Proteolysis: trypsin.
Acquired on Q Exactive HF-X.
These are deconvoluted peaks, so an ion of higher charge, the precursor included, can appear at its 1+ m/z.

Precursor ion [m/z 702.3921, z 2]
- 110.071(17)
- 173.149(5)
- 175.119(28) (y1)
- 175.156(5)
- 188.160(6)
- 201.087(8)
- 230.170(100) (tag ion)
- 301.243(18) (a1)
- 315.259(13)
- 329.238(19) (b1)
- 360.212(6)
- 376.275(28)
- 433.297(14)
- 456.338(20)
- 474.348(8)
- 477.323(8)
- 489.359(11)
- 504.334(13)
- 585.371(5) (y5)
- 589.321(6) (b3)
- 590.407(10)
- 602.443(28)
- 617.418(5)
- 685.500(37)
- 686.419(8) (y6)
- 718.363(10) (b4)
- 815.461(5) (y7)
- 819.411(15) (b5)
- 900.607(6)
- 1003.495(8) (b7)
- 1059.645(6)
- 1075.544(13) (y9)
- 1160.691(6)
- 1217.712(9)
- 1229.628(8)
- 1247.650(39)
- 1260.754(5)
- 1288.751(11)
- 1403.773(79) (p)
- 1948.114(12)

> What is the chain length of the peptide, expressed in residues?
Number of residues: 10.

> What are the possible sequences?
(tmt)-VMEETPSILR
Probability correct: 99%

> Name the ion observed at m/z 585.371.
The peak at m/z 585.371 is the ion y5, which here means the last 5 residues (PSILR), charge 1+.

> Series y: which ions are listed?
y1, y5, y6, y7 and y9.

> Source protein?
Rab11 family-interacting protein 2 (RAB11FIP2, Q7L804), residues 488 to 497.

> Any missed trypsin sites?
No, none.